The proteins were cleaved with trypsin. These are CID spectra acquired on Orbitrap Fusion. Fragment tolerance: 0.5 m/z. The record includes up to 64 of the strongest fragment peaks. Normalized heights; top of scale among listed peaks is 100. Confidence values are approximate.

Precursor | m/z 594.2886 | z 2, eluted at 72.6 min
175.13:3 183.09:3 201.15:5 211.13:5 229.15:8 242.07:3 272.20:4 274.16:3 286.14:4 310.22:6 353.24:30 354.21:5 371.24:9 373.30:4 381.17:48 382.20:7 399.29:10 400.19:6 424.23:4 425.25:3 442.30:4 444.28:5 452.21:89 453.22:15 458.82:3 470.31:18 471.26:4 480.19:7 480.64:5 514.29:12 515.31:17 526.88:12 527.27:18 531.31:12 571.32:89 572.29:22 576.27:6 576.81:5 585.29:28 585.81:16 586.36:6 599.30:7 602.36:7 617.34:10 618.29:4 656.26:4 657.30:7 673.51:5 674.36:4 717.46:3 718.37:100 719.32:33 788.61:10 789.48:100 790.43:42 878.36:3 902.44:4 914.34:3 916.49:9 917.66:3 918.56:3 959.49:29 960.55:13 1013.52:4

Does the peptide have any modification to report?
Yes. Mods: oxidation on M9.

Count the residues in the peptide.
Its length is 11 residues.

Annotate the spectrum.
y2 +YK	310.22
y4 +GM(ox)	514.29
y5 +G	571.32
y6 +F	718.37
y7 +A	789.48
y8 +L	902.44
y9 +G	959.49
b2 +EV	229.15
b3 +G	286.14
b4 +L	399.29
b5 +A	470.31
b6 +F	617.34
b7 +G	674.36
b9 +GM(ox)	878.36
b2-18	211.13
b4-18	381.17
b6-18	599.30
a2	201.15
a4	371.24
a5	442.30
a10	1013.52
y8^2 or b5-18	452.21
prec-18^2	585.29
b5 isotope	471.26
y5 isotope	572.29
b6 isotope	618.29
y6 isotope	719.32
y7 isotope	790.43
y9 isotope	960.55

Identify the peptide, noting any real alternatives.
EVGLAFGGM(ox)YK
Confidence: confident, 99%